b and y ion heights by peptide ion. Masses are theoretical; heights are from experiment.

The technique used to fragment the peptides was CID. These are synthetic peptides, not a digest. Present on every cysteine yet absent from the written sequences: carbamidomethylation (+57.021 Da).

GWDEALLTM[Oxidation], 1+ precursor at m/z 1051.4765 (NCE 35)
359.135 30 b3
380.185 59 y3
488.178 11 b4
493.269 115 y4
559.215 36 b5
564.306 49 y5
672.299 425 b6
693.349 29 y6
785.383 999 b7
808.376 37 y7
886.430 701 b8
994.455 2 y8

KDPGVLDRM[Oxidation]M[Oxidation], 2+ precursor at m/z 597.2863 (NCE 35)
244.129 229 b2
249.140 46 b5^2
305.682 10 b6^2
313.089 291 y2
341.182 31 b3
349.154 25 y5^2
363.195 16 b7^2
398.203 51 b4
427.199 118 y7^2
441.246 255 b8^2
469.190 138 y3
475.725 115 y8^2
497.272 114 b5
514.763 560 b9^2
533.239 272 y9^2
610.356 41 b6
697.301 97 y5
725.383 192 b7
796.369 124 y6
853.391 44 y7
881.484 408 b8
950.443 999 y8
1028.519 369 b9
1065.470 237 y9

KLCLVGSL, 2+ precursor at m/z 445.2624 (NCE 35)
132.102 81 y1
219.134 89 y2
242.186 82 b2
258.154 95 b4^2
276.155 431 y3
307.688 8 b5^2
336.199 5 b6^2
375.224 169 y4
379.715 137 b7^2
402.217 165 b3
488.308 173 y5
515.301 232 b4
614.369 999 b5
648.339 167 y6
671.391 161 b6
758.423 499 b7
761.423 4 y7